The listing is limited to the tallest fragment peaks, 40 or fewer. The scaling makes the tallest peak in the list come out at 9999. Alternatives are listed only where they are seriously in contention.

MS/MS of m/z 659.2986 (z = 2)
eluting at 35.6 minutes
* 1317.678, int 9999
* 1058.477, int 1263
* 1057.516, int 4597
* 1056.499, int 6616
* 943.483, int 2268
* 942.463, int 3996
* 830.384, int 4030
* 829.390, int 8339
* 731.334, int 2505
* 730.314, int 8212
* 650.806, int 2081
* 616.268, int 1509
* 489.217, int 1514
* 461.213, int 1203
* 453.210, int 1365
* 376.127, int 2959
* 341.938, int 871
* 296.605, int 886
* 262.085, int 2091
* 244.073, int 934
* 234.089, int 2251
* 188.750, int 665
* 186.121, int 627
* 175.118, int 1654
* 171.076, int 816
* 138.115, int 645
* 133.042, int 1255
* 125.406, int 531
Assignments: y1+ at 175.118 | y3+ at 453.210 | y4+ at 616.268 | y5+ at 730.314 | y6+ at 829.390 | y7+ at 942.463 | y8+ at 1056.499 | b2+ at 262.085 | b3+ at 376.127 | b4+ at 489.217 | b2-H2O+ at 244.073 | a1+ at 133.042 | a2+ at 234.089 | a4+ at 461.213
Best hit: C(+57.02)TNLVNYYDR
Estimated probability: 99%
Molecular formula: C56H84N16O19S
Taxon: Drosophila melanogaster
Neutral mass: 1316.583 Da

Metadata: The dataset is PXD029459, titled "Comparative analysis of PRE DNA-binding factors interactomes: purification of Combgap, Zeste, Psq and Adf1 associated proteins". Source organism: Drosophila melanogaster. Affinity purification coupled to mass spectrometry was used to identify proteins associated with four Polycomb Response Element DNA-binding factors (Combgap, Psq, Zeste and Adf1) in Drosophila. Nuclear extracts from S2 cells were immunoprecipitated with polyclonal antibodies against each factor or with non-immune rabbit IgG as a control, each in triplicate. Recorded for this sample: strain: S2 cells; material: nuclear extract; extract: immunoprecipitation eluate. Proteolysis: trypsin. Data acquired on Orbitrap Fusion Lumos.